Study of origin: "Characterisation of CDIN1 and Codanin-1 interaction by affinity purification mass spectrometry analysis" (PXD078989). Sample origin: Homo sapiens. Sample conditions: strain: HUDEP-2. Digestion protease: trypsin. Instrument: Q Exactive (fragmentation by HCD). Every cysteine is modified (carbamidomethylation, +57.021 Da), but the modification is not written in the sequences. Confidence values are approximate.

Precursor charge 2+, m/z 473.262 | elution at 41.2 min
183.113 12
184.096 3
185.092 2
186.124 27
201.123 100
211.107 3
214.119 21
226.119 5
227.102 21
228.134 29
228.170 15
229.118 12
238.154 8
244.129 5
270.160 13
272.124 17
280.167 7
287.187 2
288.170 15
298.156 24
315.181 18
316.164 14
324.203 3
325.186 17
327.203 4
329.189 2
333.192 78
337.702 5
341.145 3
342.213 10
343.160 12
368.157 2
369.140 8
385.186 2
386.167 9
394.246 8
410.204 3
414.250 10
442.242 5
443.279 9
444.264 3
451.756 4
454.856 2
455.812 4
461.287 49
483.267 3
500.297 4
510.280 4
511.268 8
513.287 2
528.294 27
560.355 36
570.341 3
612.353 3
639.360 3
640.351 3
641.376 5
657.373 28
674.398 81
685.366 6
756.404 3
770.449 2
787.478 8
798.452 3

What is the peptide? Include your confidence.
[+43.0058]-DINVKWK
Confidence: good, 85%

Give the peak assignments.
674.40 (y_5), 333.19 (y_2), 461.29 (y_3), 560.36 (y_4), 228.13 (internal IN), 657.37 (y_5-NH3), 528.29 (internal NVKW), 186.12 (internal NV-CO), 214.12 (internal NV), 315.18 (y_2-H2O), 272.12 (b_2), 228.17 (internal VK), 316.16 (y_2-NH3), 342.21 (internal NVK), 414.25 (internal VKW), 443.28 (y_3-H2O), 386.17 (b_3), 369.14 (b_3-NH3), 787.48 (y_6), 394.25 (y_6(2+)), 244.13 (a_2), 337.70 (y_5(2+)), 327.20 (internal INV), 444.26 (y_3-NH3), 770.45 (y_6-NH3), 368.16 (b_3-H2O), 329.19 (y_5-NH3(2+))

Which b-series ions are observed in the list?
b2 and b3.

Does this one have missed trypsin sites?
Yes; the enzyme missed 1, after K5.

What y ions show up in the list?
y2, y3, y4, y5 and y6.

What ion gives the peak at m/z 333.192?
The signal at m/z 333.192 is annotated y_2: the last 2 residues (WK), charge 1+.